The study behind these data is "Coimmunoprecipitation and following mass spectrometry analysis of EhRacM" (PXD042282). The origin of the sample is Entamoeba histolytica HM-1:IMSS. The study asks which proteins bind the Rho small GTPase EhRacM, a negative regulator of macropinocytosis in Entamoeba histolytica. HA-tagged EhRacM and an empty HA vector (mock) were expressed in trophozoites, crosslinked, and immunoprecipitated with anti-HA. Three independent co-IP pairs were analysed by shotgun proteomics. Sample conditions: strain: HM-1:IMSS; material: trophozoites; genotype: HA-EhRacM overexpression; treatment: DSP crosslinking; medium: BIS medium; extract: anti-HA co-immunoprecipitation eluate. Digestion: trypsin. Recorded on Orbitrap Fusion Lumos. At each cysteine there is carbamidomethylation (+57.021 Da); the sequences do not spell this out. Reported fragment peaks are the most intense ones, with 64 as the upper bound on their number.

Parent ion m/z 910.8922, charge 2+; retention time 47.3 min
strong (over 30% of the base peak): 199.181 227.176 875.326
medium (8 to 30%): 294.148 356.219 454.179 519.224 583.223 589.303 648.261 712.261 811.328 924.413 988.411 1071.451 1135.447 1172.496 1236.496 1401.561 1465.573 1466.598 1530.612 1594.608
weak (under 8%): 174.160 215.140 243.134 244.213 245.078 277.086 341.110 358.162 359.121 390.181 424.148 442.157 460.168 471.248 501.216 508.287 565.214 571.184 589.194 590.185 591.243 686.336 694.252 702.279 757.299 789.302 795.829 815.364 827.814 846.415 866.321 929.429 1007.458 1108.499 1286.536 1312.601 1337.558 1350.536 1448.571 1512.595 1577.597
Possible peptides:
* IIEDNTM[+15.9949]LYEECM[+15.9949]K, almost certain, 99%
Precursor error: +1.1 ppm
Intensity explained: 79%
Bonds covered: 11 of 13
Precursor neutral mass: 1819.770 Da
Residues whose order the peaks leave open: M13-K14
Fragment assignments: 199.181 a2+, 215.140 internal IE-CO, 227.176 b2+, 243.134 internal IE, 245.078 internal ED, 294.148 y2+, 341.110 internal EDN-H2O, 356.219 b3+, 358.162 internal IED, 359.121 internal EDN, 390.181 y3-CH4SO+, 454.179 y3+, 460.168 internal EDNT, 471.248 b4+, 519.224 y4-CH4SO+, 565.214 y4-H2O+, 583.223 y4+, 648.261 y5-CH4SO+, 686.336 b6+, 694.252 y5-H2O+, 712.261 y5+, 811.328 y6-CH4SO+, 815.364 b7-H2O+, 875.326 y6+, 924.413 y7-CH4SO+, 929.429 b8-NH3+, 988.411 y7+, 1071.451 y8-CH4SO+, 1135.447 y8+, 1172.496 y9-CH4SO+, 1236.496 y9+, 1286.536 y10-CH4SO+, 1350.536 y10+, 1401.561 y11-CH4SO+, 1465.573 y11+, 1530.612 y12-CH4SO+, 1594.608 y12+